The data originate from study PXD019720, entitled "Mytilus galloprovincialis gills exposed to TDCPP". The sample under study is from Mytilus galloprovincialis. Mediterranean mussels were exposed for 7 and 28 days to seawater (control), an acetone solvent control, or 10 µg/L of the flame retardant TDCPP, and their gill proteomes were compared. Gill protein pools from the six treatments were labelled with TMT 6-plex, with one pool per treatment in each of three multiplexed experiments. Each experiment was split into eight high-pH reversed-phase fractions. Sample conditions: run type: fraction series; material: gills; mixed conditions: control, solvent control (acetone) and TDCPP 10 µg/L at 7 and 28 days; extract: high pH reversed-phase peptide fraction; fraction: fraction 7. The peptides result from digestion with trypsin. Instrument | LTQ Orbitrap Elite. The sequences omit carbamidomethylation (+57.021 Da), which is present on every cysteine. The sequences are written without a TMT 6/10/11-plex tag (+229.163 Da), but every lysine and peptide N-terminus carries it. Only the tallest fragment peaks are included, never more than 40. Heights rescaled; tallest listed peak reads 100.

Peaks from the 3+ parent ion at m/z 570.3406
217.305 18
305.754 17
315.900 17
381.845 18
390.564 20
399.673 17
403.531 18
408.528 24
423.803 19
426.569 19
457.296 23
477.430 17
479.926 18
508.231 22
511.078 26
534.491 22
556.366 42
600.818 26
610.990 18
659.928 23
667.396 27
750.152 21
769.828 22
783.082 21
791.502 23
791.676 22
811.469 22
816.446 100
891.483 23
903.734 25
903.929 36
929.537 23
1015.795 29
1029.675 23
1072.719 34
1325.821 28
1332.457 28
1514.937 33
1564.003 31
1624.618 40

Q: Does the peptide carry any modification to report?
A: No reportable modification.

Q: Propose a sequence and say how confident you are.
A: QVVMEILQYK [98%]

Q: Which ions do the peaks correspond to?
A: y3 (667.396), b2 (457.296), b3 (556.366), b5 (816.446), b6 (929.537)